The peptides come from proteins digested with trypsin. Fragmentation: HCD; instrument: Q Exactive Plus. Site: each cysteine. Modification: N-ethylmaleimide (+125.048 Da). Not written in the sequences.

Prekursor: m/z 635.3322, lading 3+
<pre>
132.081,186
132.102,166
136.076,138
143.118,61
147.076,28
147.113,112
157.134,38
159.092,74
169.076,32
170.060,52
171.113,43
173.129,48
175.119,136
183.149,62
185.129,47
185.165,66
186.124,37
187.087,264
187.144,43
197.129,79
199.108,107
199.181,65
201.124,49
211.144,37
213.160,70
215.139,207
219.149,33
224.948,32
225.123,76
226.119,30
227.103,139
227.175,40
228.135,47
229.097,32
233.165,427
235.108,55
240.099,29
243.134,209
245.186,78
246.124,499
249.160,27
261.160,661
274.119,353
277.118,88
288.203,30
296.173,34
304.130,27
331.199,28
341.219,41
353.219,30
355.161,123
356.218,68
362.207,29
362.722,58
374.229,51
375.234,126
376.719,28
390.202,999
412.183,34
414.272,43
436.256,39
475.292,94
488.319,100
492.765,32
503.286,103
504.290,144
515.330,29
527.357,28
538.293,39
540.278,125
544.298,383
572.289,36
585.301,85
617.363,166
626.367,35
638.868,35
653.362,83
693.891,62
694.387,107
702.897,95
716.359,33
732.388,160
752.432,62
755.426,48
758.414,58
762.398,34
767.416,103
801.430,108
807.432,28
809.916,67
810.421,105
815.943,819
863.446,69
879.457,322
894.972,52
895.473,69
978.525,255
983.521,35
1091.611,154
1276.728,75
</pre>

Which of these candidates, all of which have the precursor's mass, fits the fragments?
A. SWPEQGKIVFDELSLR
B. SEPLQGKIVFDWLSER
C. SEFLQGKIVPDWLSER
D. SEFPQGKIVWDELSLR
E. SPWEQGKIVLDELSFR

Option A, SWPEQGKIVFDELSLR. Matched b and y ions stand at 15 for A, 1 for B, 1 for C, 6 for D and 8 for E.

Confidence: 0.99
Peak identities:
y_1: 175.119
y_2: 288.203
y_3: 375.234
y_4: 488.319
y_5: 617.363
y_6: 732.388
y_7: 879.457
y_8: 978.525
y_9: 1091.611
y_11: 1276.728
y_11^2: 638.868
y_12^2: 702.897
y_13^2: 767.416
y_14^2: 815.943
y_14^3: 544.298
b_2: 274.119
y_12-H2O^2: 693.891
y_12-NH3^2: 694.387
y_13-H2O^2: 758.414
y_14-NH3^2: 807.432
a_2: 246.124
internal PEQ: 355.161
internal PEQG: 412.183
internal PEQGK: 540.278
internal PEQGKI: 653.362
immonium W: 159.092